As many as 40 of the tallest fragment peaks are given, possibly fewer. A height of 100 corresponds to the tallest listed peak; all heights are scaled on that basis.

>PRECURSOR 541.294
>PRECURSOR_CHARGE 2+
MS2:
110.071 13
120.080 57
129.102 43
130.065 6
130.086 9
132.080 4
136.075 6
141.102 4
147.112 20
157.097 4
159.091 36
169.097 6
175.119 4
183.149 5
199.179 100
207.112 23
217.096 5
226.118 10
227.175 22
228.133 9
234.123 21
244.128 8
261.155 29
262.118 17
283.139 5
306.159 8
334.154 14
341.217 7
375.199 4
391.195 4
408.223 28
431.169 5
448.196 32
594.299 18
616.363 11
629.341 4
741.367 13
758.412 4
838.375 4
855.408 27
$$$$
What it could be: {"LLNFWFNK": "secure"}
Modified residues: none; Theoretical neutral mass: 1080.5757 Da; Bonds covered: 6 of 7; From protein: Esl2 protein (DASC09_039540, A0AAV5QQD6)
Peak identities: 120.080: imm(F); 129.102: y1-H2O; 130.086: y1-NH3; 147.112: y1; 159.091: imm(W); 199.179: a2; 227.175: b2; 228.133: internal LN; 234.123: internal NF-CO; 244.128: y2-NH3; 261.155: y2; 262.118: internal NF; 306.159: internal FW-CO; 334.154: internal FW; 341.217: b3; 375.199: internal LNF; 391.195: y3-NH3; 408.223: y3; 448.196: internal NFW; 594.299: y4; 741.367: y5; 838.375: y6-NH3; 855.408: y6

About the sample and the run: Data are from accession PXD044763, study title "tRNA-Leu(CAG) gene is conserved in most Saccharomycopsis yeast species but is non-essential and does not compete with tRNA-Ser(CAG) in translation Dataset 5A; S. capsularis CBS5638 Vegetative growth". Derived from Saccharomycopsis capsularis. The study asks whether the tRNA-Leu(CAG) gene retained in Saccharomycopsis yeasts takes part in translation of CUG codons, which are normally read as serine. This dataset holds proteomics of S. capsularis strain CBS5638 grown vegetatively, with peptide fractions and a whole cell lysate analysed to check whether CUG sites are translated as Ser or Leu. Conditions of this sample: strain: CBS5638; material: cells; time: 3 days (vegetative growth); medium: YPD agar. Cleaved with trypsin. For these measurements the instrument was Q Exactive. Peaks come from MaxQuant's processed lists, in which most multiply charged fragments are given as 1+.